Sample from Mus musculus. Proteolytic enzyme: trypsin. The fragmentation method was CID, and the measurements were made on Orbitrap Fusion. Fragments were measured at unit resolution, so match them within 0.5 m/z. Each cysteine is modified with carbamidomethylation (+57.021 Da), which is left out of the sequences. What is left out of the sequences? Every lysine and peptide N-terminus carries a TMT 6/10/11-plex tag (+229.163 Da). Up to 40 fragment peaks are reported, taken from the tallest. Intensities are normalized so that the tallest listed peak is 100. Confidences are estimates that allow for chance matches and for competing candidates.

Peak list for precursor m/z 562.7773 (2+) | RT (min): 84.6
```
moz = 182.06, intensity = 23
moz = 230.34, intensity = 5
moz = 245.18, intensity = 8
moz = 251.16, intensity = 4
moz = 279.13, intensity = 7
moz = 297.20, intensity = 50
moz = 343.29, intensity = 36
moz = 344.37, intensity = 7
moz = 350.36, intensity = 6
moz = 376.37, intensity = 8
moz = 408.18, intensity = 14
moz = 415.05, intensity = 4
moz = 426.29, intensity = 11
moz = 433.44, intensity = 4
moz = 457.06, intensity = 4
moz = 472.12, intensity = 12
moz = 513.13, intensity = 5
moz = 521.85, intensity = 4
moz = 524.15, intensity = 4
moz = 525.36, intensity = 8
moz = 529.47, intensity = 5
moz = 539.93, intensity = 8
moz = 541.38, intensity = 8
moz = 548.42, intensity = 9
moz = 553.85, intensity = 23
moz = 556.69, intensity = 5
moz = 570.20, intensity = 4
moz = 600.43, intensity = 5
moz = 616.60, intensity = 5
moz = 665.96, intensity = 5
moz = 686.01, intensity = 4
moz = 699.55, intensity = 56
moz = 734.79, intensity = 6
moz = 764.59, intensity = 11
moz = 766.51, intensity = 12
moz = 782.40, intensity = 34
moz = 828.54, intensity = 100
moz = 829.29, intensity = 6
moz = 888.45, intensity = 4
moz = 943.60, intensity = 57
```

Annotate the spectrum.
182.06 is y1 | 297.20 is y2 | 426.29 is y3 | 525.36 is y4 | 782.40 is y6 | 343.29 is b1 | 600.43 is b3 | 699.55 is b4 | 828.54 is b5 | 943.60 is b6 | 279.13 is y2-H2O | 408.18 is y3-H2O | 553.85 is precursor-H2O^2

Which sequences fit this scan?
LPCVEDY
ID confidence: secure

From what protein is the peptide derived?
Albumin (Alb, P07724), residues 470 to 476.

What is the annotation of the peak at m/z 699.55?
The peak at m/z 699.55 belongs to b4, i.e. the first 4 residues (LPCV), charge 1+.